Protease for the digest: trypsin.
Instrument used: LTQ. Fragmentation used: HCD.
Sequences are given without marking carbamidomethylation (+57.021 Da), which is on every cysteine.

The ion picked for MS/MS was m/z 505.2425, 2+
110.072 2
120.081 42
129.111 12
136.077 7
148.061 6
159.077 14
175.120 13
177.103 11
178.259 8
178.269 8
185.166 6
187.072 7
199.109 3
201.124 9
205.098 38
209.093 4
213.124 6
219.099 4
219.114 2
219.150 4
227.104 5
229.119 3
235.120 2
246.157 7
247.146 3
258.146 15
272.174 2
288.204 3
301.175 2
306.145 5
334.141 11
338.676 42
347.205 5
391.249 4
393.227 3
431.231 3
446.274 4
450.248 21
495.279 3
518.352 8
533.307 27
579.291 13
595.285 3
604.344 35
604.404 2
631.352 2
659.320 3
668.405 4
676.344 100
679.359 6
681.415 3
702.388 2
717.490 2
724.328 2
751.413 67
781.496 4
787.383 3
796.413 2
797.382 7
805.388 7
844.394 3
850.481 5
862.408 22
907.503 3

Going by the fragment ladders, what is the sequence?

The precursor's neutral mass is 1008.470 Da, given m/z 505.2425 and charge 2+.

The y-ion series, read from the C-terminus, with a start of 19.018 (water plus a proton):
y1 175.120: +156.102 = R
y2 246.157: +71.037 = A
y3 393.227: +147.070 = F
y4 450.248: +57.021 = G
y5 579.291: +129.043 = E
y6 676.344: +97.053 = P
y7 805.388: +129.044 = E
y8 862.408: +57.020 = G
How far from the last y ion to MH+? 147.07 = F

b ions: N-terminus first, starting mass one proton (1.007):
b2 205.098: +204.091 = tentatively F + G, order unknown
b3 334.141: +129.043 = E

Assigned peptide FGEPEGFAR, theoretical mass 1008.466 Da.

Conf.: confident, 99%
Fragment ions:
y6	676.344
immonium F	120.081
y6^2+	338.676
b2	205.098
y8	862.408
y4	450.248
internal GE-28	159.077
y1	175.120
y5	579.291
b3	334.141
a2	177.103
y2	246.157
y7	805.388
internal GE	187.072
internal EP	227.104
a3	306.145
internal EP-18	209.093
y8-18	844.394
y3	393.227
internal EP-28	199.109
y7-18	787.383
y6-17	659.320
internal FA	219.114